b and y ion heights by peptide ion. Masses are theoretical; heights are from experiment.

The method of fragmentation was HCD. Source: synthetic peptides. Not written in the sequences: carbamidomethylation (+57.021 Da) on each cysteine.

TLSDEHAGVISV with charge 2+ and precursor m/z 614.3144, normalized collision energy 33
118.086, 26 = y1;
205.118, 100 = y2;
215.139, 35 = b2;
302.171, 2 = b3;
318.202, 4 = y3;
406.183, 2 = b8^2+;
417.198, 1 = b4;
455.717, 3 = b9^2+;
545.329, 1 = y6;
546.241, 2 = b5;
555.775, 1 = b11^2+;
682.388, 4 = y7;
683.299, 16 = b6;
754.337, 22 = b7;
811.358, 47 = b8;
910.427, 93 = b9;
926.458, 3 = y9;
1013.490, 36 = y10;
1023.511, 25 = b10;
1110.543, 5 = b11;
1126.574, 2 = y11

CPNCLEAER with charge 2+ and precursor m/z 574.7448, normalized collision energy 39
175.119, 100 = y1;
258.091, 3 = b2;
304.162, 3 = y2;
372.134, 22 = b3;
375.199, 38 = y3;
494.729, 3 = y8^2+;
504.241, 39 = y4;
617.325, 38 = y5;
777.356, 45 = y6;
891.399, 50 = y7;
988.452, 14 = y8

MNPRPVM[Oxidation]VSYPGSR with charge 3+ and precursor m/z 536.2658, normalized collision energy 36
175.119, 19 = y1;
208.616, 18 = y4^2+;
246.091, 26 = b2;
319.172, 9 = y3;
416.225, 92 = y4;
421.704, 3 = b7^2+;
499.245, 2 = b4;
579.289, 29 = y5;
632.827, 3 = y11^2+;
666.321, 39 = y6;
681.353, 100 = y12^2+;
695.366, 7 = b6;
738.375, 18 = y13^2+;
765.389, 35 = y7;
842.401, 8 = b7;
912.424, 2 = y8;
1028.502, 3 = b9;
1108.546, 7 = y10

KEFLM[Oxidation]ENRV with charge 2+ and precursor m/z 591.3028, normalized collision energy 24
258.145, 20 = b2;
274.187, 5 = y2;
332.658, 2 = y5^2+;
388.230, 44 = y3;
405.213, 20 = b3;
462.734, 9 = y7^2+;
517.273, 20 = y4;
518.297, 21 = b4;
527.255, 6 = y8^2+;
532.763, 37 = b8^2+;
664.308, 38 = y5;
777.392, 33 = y6;
794.375, 20 = b6;
924.461, 100 = y7;
1053.503, 100 = y8

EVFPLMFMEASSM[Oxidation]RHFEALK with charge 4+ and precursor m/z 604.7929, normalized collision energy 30
147.113, 18 = y1;
229.118, 25 = b2;
260.197, 10 = y2;
331.234, 4 = y3;
431.552, 3 = y11^3+;
518.246, 4 = y13^3+;
567.269, 9 = y14^3+;
567.790, 3 = y9^2+;
586.324, 16 = b5;
607.345, 4 = y5;
610.949, 10 = y15^3+;
611.306, 28 = y10^2+;
646.824, 39 = y11^2+;
680.995, 97 = y17^3+;
711.346, 61 = y12^2+;
717.364, 5 = b6;
730.018, 24 = y18^3+;
744.404, 5 = y6;
776.866, 64 = y13^2+;
850.400, 94 = y14^2+;
915.920, 100 = y15^2+;
972.462, 35 = y16^2+;
1020.989, 10 = y17^2+

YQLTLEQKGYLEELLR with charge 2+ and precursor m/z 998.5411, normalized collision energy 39
175.119, 64 = y1;
288.203, 13 = y2;
292.129, 100 = b2;
401.287, 21 = y3;
405.213, 10 = b3;
530.330, 28 = y4;
659.372, 9 = y5;
772.456, 23 = y6;
935.520, 17 = y7;
992.541, 80 = y8;
1120.636, 35 = y9;
1248.695, 26 = y10;
1377.737, 42 = y11;
1490.821, 13 = y12;
1591.869, 14 = y13;
1704.953, 13 = y14

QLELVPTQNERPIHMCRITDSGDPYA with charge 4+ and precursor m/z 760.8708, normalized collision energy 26
242.150, 25 = b2;
253.118, 36 = y2;
350.171, 100 = y3;
371.193, 24 = b3;
484.277, 18 = b4;
578.264, 11 = y15^3+;
583.345, 13 = b5;
820.046, 76 = y21^3+;
853.069, 35 = y22^3+;
859.428, 7 = b22^3+;
897.771, 41 = b23^3+;
933.778, 19 = y24^3+;
1009.465, 13 = y17^2+;
1066.486, 9 = y18^2+;
1094.511, 9 = y10;
1229.566, 25 = y21^2+

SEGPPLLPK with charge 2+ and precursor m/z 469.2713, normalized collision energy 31
147.113, 7 = y1;
217.082, 64 = b2;
244.166, 58 = y2;
274.103, 12 = b3;
284.197, 2 = y5^2+;
332.723, 22 = y6^2+;
357.250, 15 = y3;
361.234, 3 = y7^2+;
470.334, 4 = y4;
567.386, 43 = y5;
581.293, 2 = b6;
664.439, 29 = y6;
694.377, 1 = b7;
721.461, 100 = y7;
850.503, 1 = y8